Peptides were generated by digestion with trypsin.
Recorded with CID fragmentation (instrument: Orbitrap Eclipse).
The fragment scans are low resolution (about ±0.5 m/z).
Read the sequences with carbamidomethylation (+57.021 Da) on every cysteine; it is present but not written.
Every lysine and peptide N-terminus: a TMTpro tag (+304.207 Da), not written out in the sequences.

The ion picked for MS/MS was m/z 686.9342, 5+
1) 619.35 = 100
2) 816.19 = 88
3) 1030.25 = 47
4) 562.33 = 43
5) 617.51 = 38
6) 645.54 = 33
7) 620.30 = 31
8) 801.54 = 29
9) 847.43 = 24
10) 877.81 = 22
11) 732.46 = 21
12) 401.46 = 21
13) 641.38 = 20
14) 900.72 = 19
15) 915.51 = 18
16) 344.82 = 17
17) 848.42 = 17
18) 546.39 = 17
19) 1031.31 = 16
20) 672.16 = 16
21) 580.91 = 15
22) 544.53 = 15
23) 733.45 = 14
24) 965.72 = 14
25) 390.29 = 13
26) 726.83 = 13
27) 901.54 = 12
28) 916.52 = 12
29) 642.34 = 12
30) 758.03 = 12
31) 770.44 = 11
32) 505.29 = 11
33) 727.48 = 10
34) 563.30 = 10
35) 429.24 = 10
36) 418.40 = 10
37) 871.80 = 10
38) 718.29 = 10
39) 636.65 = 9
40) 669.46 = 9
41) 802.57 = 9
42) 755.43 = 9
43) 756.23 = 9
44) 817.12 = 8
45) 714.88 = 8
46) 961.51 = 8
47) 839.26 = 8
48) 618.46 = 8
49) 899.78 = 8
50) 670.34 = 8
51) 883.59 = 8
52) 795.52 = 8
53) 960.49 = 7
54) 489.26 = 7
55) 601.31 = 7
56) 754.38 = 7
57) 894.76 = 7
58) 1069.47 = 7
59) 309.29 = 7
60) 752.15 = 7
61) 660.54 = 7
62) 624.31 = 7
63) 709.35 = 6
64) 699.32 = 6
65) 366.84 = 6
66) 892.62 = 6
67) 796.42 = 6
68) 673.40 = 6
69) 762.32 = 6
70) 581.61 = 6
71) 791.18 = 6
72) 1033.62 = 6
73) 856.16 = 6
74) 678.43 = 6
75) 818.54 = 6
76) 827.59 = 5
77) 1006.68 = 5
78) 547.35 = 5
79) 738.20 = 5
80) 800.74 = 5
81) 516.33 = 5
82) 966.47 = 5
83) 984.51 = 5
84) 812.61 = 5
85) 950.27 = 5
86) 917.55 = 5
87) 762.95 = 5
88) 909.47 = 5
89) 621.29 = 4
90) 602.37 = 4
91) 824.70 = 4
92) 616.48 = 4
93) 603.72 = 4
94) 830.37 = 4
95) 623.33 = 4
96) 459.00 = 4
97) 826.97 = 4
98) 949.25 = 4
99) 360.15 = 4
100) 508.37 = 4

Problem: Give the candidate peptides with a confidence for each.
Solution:
1. LQAALDDEEAGGRPAMEPGNGSLDLGGDSAGR | 99%

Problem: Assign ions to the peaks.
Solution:
| m/z | ion |
|---|---|
| 390.29 | y4 |
| 418.40 | b1 |
| 505.29 | y5 |
| 546.39 | b2 |
| 547.35 | b2 isotope |
| 562.33 | y6 |
| 563.30 | y6 isotope |
| 601.31 | y7-H2O |
| 617.51 | b3 |
| 618.46 | b3 isotope |
| 619.35 | y7 |
| 620.30 | y7 isotope |
| 645.54 | b9(2+) |
| 732.46 | y8 |
| 758.03 | y24(3+) |
| 801.54 | b5 |
| 802.57 | b5 isotope |
| 816.19 | b13(2+) |
| 847.43 | y9 |
| 848.42 | y9 isotope |
| 960.49 | y10 |
| 965.72 | b16(2+) |
| 1030.25 | b17(2+) |

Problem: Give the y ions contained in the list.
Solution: y4, y5, y6, y7, y8, y9, y10 and y24.

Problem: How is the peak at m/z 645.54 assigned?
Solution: The signal at m/z 645.54 corresponds to b9(2+), namely the first 9 residues (LQAALDDEE), charge 2+.

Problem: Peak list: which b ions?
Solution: b1, b2, b3, b5, b9, b13, b16 and b17.